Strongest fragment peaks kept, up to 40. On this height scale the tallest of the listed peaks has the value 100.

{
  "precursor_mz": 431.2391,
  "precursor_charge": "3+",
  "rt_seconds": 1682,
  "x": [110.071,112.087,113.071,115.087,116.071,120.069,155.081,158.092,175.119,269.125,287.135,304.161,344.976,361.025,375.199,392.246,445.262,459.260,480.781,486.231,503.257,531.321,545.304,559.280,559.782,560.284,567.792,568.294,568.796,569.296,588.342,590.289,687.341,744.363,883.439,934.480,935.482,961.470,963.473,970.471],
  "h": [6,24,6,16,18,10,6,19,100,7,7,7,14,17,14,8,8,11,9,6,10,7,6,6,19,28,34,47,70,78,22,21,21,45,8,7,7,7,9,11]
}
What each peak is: 175.119 (y1 +R) | 304.161 (y2 +E) | 375.199 (y3 +A) | 503.257 (y4 +Q) | 590.289 (y5 +S) | 687.341 (y6 +P) | 744.363 (y7 +G) | 392.246 (b1 +[TMTpro]-S) | 459.260 (b6 2+) | 158.092 (y1-NH3) | 287.135 (y2-NH3) | 486.231 (y4-NH3) | 883.439 (y8-NH3) | 531.321 (b2-NH3) | 588.342 (b3-NH3) | 112.087 (Imm-R-NH3)
Interpretation: [TMTpro]-SRGPSQAER
Posterior probability: 99%
Competing matches: none close
Mods: a TMTpro tag on the N-terminus; Elemental formula: C46[13C]7H91N17[15N]2O18; Precursor mass error: -0.8 ppm; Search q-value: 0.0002; Species: Homo sapiens

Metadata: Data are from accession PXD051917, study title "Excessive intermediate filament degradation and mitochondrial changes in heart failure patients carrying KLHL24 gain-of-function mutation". The specimen is from Homo sapiens. Digestion of the proteins employed trypsin. Mass spectrometer Orbitrap Exploris 480, fragmentation HCD.